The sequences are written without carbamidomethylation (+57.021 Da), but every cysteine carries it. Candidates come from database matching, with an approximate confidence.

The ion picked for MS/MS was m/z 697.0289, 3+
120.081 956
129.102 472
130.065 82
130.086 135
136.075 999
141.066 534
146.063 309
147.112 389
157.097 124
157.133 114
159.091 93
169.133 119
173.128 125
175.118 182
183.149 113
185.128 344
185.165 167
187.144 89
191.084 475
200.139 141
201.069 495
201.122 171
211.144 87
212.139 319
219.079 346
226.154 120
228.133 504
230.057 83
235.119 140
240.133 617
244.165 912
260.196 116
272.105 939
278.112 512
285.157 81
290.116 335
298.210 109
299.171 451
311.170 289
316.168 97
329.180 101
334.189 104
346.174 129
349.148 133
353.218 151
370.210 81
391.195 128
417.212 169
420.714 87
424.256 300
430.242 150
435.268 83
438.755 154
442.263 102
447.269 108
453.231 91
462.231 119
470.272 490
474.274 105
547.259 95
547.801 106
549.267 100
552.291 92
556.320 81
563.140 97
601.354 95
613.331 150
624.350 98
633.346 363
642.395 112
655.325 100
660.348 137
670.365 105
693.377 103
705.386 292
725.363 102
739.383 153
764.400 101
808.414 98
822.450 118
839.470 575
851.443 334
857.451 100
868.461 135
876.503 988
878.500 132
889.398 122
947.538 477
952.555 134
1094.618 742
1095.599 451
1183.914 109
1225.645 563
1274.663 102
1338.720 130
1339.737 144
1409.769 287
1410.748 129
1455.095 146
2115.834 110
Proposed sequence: MSAYNLALMFAPHVLWPK, very high
Mass error: -1.9 ppm
Matched intensity: 59%
Bond coverage: 12 of 17
Source protein: Rho GTPase-activating protein 19 (ARHGAP19, Q14CB8)
Location: 262-279
Species: Homo sapiens
Precursor neutral mass: 2088.065 Da
Residues the ladder does not order: M1-S2, Y4-L6, P12-H13, V14-L15
What each peak is:
120.081 → F immonium
129.102 → y1-H2O
130.086 → y1-NH3
136.075 → Y immonium
147.112 → y1
157.133 → internal-LA-CO
159.091 → W immonium
185.128 → internal-LA
191.084 → a2
200.139 → internal-NL-CO
201.069 → b2-H2O
219.079 → b2
226.154 → y2-H2O
228.133 → internal-NL
235.119 → internal-PH
244.165 → y2
272.105 → b3-H2O
278.112 → internal-YN
290.116 → b3
298.210 → internal-LAL
299.171 → internal-NLA
316.168 → internal-ALM
349.148 → internal-AYN
391.195 → internal-YNL
430.242 → y3
438.755 → y7++
447.269 → internal-PHVL
462.231 → internal-AYNL
474.274 → y8++
547.801 → y9++
613.331 → y10++
633.346 → internal-PHVLW
642.395 → y5
705.386 → y12++
876.503 → y7
947.538 → y8
1094.618 → y9
1225.645 → y10
1338.720 → y11
1409.769 → y12

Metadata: Taxonomy: Homo sapiens. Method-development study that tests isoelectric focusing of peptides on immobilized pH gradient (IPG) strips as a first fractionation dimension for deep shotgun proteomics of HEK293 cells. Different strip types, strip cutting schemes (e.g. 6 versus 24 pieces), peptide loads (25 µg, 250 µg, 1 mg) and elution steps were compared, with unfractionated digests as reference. Sample conditions: run type: fraction series; strain: HEK293; material: cells; dose: 1 mg peptide; fraction: 06. Digested with trypsin. The fragmentation method was HCD.